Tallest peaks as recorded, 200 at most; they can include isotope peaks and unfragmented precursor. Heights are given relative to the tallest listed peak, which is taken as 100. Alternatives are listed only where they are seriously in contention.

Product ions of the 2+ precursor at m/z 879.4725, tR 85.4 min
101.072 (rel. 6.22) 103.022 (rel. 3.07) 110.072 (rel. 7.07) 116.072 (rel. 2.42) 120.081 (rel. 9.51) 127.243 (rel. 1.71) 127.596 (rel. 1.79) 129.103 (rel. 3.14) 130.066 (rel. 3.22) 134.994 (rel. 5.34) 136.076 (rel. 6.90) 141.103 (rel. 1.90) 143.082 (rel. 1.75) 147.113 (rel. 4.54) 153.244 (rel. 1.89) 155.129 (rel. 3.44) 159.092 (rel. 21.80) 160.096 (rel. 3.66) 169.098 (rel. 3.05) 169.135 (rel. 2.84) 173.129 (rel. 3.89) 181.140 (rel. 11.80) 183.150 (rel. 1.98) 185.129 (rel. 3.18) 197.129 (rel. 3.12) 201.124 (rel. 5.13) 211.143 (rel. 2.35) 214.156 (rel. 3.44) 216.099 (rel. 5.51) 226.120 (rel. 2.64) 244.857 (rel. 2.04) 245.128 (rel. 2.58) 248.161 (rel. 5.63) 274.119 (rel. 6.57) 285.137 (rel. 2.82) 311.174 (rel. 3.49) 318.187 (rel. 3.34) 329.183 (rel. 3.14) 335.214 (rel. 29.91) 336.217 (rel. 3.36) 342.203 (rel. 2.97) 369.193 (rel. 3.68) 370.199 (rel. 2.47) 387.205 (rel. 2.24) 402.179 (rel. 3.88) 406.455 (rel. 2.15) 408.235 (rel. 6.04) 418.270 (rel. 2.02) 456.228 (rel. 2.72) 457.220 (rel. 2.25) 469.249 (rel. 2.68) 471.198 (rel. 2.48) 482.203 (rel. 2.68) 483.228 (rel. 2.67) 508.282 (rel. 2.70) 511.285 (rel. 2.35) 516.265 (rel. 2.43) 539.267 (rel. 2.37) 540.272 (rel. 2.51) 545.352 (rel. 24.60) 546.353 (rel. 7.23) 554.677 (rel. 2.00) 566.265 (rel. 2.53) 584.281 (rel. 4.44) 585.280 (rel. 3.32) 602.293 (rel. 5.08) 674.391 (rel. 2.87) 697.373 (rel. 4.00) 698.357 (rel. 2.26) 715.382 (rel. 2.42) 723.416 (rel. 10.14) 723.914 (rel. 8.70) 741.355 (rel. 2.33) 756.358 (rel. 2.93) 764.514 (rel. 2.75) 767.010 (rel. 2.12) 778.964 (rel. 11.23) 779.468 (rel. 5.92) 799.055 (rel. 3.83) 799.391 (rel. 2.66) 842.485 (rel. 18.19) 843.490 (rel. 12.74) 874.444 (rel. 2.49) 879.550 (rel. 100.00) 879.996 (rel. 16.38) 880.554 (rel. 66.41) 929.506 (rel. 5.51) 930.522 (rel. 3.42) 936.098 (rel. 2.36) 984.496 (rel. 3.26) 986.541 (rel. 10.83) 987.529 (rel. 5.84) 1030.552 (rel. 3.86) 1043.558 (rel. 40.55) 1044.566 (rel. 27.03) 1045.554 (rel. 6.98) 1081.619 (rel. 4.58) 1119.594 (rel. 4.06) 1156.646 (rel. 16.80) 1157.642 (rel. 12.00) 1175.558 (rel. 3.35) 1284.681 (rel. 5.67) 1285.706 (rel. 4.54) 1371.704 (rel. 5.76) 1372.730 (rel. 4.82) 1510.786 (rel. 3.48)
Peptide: LSWSQLGGSPAEPIPGR[Label:13C(6)]
Estimated probability: 0.99
Mods: a heavy SILAC label on R17
Formula: C72[13C]6H122N22O24
Precursor mass error: +5.7 ppm
Explained intensity: 44%
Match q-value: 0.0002
Species: Homo sapiens
Order taken from the database: L1-S2, S4-Q5, P10-A11, P13-I14, P15-G16
Fragment ions:
101.072	immonium Q
141.103	internal PA-CO
159.092	immonium W
160.096	immonium W M+1
169.098	internal PA
173.129	a2
181.140	y1
183.150	internal PI-CO
201.124	b2
211.143	internal PI
216.099	internal SQ
274.119	internal SW
311.174	internal SQL-H2O
318.187	y3-NH3
329.183	internal SQL
335.214	y3
336.217	y3 M+1
369.193	b3-H2O
387.205	b3
402.179	internal WSQ
456.228	b4-H2O
508.282	internal PAEPI
545.352	y5
546.353	y5 M+1
584.281	b5-H2O
585.280	b5-H2O M+1
602.293	b5
674.391	y6
697.373	b6-H2O
698.357	b6-NH3
715.382	b6
842.485	y8
843.490	y8 M+1
929.506	y9
986.541	y10
1043.558	y11
1044.566	y11 M+1
1156.646	y12
1157.642	y12 M+1

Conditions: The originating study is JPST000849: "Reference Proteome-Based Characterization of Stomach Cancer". Organism: Homo sapiens. Sample details: strain: SNU-16; material: cells; health: stomach cancer; fraction: fraction 6. Protease used: trypsin. These are HCD spectra acquired on Q Exactive.